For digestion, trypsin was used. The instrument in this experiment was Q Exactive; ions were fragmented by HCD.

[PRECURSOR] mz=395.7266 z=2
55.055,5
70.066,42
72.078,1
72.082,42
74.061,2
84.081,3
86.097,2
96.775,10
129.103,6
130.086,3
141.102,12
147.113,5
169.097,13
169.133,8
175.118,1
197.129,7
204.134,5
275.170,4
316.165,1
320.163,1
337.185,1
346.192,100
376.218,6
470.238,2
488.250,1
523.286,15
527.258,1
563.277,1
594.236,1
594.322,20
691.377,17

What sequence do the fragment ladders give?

Charge 2+ and m/z 395.7266 put the neutral mass of the precursor at 789.439 Da.

y ladder as read from the C-terminus, with water plus a proton (19.018) as the base:
y1 147.113: +128.095 = K
y2 204.134: +57.021 = G
y3 275.170: +71.036 = A
y4 376.218: +101.048 = T
y5 523.286: +147.068 = F
y6 594.322: +71.036 = A
y7 691.377: +97.055 = P
Gap from the last y ion to MH+: 99.07 = V

The peptide VPAFTAGK is the match, with a theoretical mass of 789.438 Da.

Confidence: 0.99
Marked peaks: 70.07: Imm-P, 72.08: Imm-V, 74.06: Imm-T, 84.08: Imm-K-NH3, 129.10: y(1)-H2O, 130.09: y(1)-NH3, 141.10: internal-PA-CO, 147.11: y(1), 169.10: internal-PA, 169.13: a(2), 197.13: b(2), 204.13: y(2), 275.17: y(3), 316.17: internal-PAF, 320.16: internal-AFT, 337.19: y(7)-H2O 2+, 346.19: y(7) 2+, 376.22: y(4), 488.25: internal-PAFTA, 523.29: y(5), 594.32: y(6), 691.38: y(7)